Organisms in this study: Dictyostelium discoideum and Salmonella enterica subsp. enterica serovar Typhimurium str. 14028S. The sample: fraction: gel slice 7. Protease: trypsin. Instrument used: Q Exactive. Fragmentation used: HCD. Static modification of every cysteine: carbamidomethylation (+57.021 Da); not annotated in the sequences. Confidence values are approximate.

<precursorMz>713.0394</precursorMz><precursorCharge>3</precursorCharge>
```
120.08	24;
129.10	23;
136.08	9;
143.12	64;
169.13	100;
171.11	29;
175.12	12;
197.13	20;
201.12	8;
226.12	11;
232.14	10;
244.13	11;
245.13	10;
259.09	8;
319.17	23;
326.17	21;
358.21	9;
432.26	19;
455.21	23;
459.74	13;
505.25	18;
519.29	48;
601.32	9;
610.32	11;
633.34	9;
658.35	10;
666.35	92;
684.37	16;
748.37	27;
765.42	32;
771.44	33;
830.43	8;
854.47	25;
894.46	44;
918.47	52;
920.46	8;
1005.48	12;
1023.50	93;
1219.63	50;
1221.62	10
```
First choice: AVDKPFLM[Oxidation]PVEEVFSISGR (0.99)
Mods: oxidation on M8
Elemental formula: C97H153N23O29S
Theoretical neutral mass: 2136.0925 Da
Mass error: +1.8 ppm
Stretches of unproven order: A1-V2, D3-F6, P9-V10
Fragment matches:
  120.08 imm F
  143.12 a2+
  169.13 internal PV-CO
  171.11 b2+
  175.12 y1+
  197.13 internal PV
  201.12 internal SI
  232.14 y2+
  244.13 internal DK
  245.13 internal PF
  259.09 internal EE
  319.17 y3+
  326.17 internal PVE
  358.21 internal PFL
  432.26 y4+
  455.21 internal PVEE
  459.74 b8++
  505.25 internal PFLM[Oxidation]
  519.29 y5+
  610.32 y11++
  658.35 b6+
  666.35 y6+
  765.42 y7+
  771.44 b7+
  854.47 b8-CH4SO+
  894.46 y8+
  918.47 b8+
  1023.50 y9+
  1219.63 y11+